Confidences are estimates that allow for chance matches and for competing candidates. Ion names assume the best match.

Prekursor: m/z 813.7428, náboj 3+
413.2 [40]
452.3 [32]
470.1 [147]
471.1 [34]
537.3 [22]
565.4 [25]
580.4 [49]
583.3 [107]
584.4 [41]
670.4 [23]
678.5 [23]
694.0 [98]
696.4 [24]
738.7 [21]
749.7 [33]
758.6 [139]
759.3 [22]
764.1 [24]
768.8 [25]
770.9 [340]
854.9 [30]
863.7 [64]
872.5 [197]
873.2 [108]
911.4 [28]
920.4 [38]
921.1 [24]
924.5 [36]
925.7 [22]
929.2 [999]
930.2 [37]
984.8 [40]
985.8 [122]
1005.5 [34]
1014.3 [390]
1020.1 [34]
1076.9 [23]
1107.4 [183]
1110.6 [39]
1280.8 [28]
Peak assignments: [(413.2, "b3"), (452.3, "b4-H2O"), (470.1, "b4"), (471.1, "b4 isotope"), (565.4, "b5-H2O"), (580.4, "y9 2+"), (583.3, "b5"), (694.0, "y11 2+"), (696.4, "b6"), (758.6, "y12 2+"), (770.9, "y19 3+"), (872.5, "y14 2+"), (924.5, "b8"), (929.2, "y15 2+"), (985.8, "y16 2+"), (1014.3, "y17 2+"), (1020.1, "b17 2+"), (1107.4, "y18 2+"), (1280.8, "b11")]
What it could be:
1. [Formyl]-TPWGIIEVENLNHC[Carbamidomethyl]EFALLR - 0.75
2. T[Formyl]PWGIIEVENLNHC[Carbamidomethyl]EFALLR - 0.10
3. another sequence or form - 0.15
Too few site-determining ions to place the modification firmly.
Neutral mass: 2438.207 Da

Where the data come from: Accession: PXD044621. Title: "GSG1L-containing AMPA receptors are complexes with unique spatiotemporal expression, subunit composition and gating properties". The sample derives from Rattus norvegicus. The digesting enzyme was trypsin. For these measurements the instrument was LTQ Orbitrap Elite. Expect fragment mass errors of up to 0.5 m/z.